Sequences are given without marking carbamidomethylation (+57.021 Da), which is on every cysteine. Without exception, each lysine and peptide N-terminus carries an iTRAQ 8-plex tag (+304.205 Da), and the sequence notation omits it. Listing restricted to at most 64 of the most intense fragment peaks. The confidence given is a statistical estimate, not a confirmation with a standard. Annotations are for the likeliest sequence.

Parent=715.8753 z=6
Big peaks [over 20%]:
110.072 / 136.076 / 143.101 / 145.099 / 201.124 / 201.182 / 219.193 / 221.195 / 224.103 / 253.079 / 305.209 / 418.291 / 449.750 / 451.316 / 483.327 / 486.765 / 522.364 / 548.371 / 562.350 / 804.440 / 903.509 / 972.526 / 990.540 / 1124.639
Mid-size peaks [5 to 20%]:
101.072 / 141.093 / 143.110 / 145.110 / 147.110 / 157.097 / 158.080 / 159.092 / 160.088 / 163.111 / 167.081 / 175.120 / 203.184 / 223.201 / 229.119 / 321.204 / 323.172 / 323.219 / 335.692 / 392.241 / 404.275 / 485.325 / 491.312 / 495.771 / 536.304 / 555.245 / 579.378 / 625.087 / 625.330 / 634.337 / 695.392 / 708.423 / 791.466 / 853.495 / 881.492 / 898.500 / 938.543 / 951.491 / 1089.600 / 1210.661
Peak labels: [(451.316, "y1"), (579.378, "y2"), (708.423, "y3"), (335.692, "b3^2"), (392.241, "b4^2"), (898.500, "b5"), (449.750, "b5^2"), (634.337, "b15^3"), (562.350, "y2-NH3"), (101.072, "imm. Q"), (110.072, "imm. H"), (136.076, "imm. Y")]
Leading candidate: HIDIDPANAHILDGNAQDLEKECQLYEQK (confidence 90%)
Chemical formula: C165[13C]21H297N50[15N]3O60S
Error: -1.7 ppm
Matched intensity: 23%
Protein match: Glucosamine-6-phosphate isomerase (C7M84_002318, A0A423TR93)
Residues: 26-54
Protein's organism: Penaeus vannamei
Neutral mass: 4289.208 Da
Stretches of unproven order: H1-D3, P6-N15, A16-Y26

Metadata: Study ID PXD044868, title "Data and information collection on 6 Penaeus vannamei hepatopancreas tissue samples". Source species: Penaeus vannamei. Recorded for this sample: material: hepatopancreas; treatment: white spot syndrome virus infection; time: 12 h post infection. Proteolysis was carried out with trypsin. The instrument in this experiment was Q Exactive HF.